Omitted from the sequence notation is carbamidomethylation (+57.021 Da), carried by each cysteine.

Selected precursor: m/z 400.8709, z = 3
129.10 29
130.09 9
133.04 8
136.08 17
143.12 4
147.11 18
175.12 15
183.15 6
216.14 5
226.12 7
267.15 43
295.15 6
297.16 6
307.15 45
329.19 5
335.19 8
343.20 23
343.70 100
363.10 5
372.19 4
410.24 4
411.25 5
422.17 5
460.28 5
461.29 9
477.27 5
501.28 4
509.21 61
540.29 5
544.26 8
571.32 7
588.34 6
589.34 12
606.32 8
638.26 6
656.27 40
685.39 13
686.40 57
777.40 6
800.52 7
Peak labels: y1 175.12, y4-17^2 295.15, y5^2 372.19, y9^2 544.26, y4 606.32
Interpretation: LSAEGHFFHR (0.90)
PTMs: none
Share of listed intensity explained: 6%
Cleavages seen: 4 of 9
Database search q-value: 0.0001
Species: Homo sapiens

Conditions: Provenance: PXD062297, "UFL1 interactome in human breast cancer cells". Sample origin: Homo sapiens. Protein cleavage by trypsin. MS/MS on Q Exactive, fragmentation by HCD.